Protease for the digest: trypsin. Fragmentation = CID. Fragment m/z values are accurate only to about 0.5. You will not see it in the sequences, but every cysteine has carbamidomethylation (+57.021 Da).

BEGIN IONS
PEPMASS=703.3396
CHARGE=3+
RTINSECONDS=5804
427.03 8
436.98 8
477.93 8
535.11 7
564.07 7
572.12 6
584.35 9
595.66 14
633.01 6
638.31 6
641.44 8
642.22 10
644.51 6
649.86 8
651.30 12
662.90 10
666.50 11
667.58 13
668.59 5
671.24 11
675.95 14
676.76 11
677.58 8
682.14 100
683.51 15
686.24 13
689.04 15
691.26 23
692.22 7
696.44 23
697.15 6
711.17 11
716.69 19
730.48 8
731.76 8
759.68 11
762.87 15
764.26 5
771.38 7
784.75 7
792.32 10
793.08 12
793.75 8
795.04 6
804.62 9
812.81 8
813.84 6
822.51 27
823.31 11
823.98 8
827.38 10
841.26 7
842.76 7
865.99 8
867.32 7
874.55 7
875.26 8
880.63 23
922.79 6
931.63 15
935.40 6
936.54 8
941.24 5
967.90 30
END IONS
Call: (-17.03)-QPDLFKDIVNMLM(+15.99)HHDR - 0.70 or (-17.03)-QPDLFKDIVNM(+15.99)LMHHDR - 0.25
These differ only in where the modification sits.
Assignments under the best match: y(3) (427.03); b(5) (584.35); y(10)(2+) (641.44); y(5) (711.17); y(12)(2+) (762.87); b(7) (827.38); b(16)(2+) (967.90)